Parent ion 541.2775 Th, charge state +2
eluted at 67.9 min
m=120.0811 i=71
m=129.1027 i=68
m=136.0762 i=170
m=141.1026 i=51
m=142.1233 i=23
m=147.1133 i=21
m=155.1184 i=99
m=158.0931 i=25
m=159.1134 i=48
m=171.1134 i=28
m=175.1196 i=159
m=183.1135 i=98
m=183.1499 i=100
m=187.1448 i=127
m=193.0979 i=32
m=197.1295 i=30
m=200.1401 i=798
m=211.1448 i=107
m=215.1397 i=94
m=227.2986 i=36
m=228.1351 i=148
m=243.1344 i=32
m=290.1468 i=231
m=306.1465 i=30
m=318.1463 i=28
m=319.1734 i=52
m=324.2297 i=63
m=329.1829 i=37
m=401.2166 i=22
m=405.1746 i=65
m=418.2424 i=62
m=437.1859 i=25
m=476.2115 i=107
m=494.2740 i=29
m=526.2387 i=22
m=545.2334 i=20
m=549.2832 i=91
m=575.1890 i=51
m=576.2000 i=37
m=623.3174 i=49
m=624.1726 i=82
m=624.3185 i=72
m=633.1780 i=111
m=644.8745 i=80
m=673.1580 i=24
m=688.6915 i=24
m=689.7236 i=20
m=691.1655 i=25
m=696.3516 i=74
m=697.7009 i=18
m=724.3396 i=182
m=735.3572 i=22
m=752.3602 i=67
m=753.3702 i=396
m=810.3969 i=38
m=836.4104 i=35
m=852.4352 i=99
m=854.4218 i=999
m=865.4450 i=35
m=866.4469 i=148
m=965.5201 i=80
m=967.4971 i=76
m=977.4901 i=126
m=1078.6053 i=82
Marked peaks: y1 175.1196, y3 319.1734, y4 418.2424, y5 549.2832, y6 696.3516, y7 753.3702, y8 854.4218, y9 967.4971, b2 228.1351, b3 329.1829, y1-NH3 158.0931, y4-NH3 401.2166, y7-H2O 735.3572, y8-H2O 836.4104, a2 200.1401, internal IT-CO 187.1448, internal IT-H2O 197.1295, internal IT 215.1397, internal TGF 306.1465, internal TGFM 437.1859, immonium F 120.0811
Top hit: NITGFMVGSR
Conf.: 99%
Molecular formula: C46H76N14O14S; Matched intensity: 54%; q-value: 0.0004; Residues the ladder does not order: G8-S9

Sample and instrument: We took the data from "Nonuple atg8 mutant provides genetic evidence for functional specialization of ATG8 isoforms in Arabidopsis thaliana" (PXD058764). organism=Arabidopsis thaliana. Sample conditions: strain: Col-0; material: seedlings, 7-day-old; extract: streptavidin pull-down of biotinylated proteins, on-bead trypsin digest. Peptides were generated by digestion with trypsin. Spectra were acquired by HCD fragmentation; the instrument was Orbitrap Exploris 480.